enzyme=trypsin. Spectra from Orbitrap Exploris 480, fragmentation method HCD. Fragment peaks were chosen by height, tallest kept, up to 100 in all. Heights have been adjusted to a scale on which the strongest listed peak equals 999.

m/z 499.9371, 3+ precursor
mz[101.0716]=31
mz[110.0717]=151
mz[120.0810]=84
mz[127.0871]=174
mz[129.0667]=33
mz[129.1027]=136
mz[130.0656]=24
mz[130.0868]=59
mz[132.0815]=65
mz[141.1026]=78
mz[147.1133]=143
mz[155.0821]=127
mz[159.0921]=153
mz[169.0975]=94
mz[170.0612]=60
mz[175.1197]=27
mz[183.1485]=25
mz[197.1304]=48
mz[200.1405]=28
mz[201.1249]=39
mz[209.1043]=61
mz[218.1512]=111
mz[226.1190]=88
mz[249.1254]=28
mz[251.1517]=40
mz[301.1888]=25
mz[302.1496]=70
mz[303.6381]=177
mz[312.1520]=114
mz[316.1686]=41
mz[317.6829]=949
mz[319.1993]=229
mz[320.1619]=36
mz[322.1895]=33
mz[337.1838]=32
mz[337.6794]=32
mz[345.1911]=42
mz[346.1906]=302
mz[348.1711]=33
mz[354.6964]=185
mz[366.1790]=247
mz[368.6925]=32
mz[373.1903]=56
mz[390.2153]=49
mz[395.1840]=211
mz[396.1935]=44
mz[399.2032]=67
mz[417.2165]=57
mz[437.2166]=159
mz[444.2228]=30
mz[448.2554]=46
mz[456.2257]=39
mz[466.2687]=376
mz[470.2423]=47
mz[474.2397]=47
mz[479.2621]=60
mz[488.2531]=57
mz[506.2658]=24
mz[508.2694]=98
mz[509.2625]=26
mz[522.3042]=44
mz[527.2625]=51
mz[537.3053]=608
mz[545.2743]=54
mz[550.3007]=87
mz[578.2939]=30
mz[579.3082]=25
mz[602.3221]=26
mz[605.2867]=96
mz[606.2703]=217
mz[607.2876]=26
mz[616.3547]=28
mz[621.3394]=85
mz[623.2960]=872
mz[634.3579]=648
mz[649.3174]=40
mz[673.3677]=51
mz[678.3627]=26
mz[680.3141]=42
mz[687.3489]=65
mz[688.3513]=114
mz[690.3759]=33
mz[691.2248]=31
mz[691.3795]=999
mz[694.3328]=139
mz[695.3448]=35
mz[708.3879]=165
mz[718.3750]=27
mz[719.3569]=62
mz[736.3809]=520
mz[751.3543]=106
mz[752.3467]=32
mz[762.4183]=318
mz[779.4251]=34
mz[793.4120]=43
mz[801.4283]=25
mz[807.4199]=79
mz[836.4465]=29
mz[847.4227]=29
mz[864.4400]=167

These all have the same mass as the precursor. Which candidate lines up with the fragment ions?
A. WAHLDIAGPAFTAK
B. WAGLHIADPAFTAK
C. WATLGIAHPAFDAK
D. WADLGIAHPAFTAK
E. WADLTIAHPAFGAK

WAHLDIAGPAFTAK, choice A.

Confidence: 99%
Interpreted peaks: y1 147.1133, y2 218.1512, y3 319.1993, y4 466.2687, y5 537.3053, y6 634.3579, y6^2+ 317.6829, y7 691.3795, y7^2+ 346.1906, y8 762.4183, b3 395.1840, b4 508.2694, b5 623.2960, b5^2+ 312.1520, b6 736.3809, b6^2+ 368.6925, b7 807.4199, b8 864.4400, y1-18 129.1027, y1-17 130.0868, y2-18 200.1405, y2-17 201.1249, y3-18 301.1888, y4-18 448.2554, y7-18 673.3677, y7-17^2+ 337.6794, b5-18 605.2867, b6-18 718.3750, a6 708.3879, a7 779.4251, a8 836.4465, internal-AG-28 101.0716, internal-GP-28 127.0871, internal-AG 129.0667, internal-PA-28 141.1026, internal-GP 155.0821, internal-PA 169.0975, internal-AH 209.1043, internal-AGP 226.1190, internal-FT 249.1254, internal-HL 251.1517, internal-AFT-18 302.1496, internal-PAF 316.1686, internal-AFT 320.1619, internal-AHL 322.1895, internal-HLD 366.1790, internal-GPAF 373.1903, internal-PAFT 417.2165, internal-AHLD 437.2166, internal-HLDI 479.2621, internal-PAFTA 488.2531, Imm-H 110.0717, Imm-F 120.0810, Imm-W 159.0921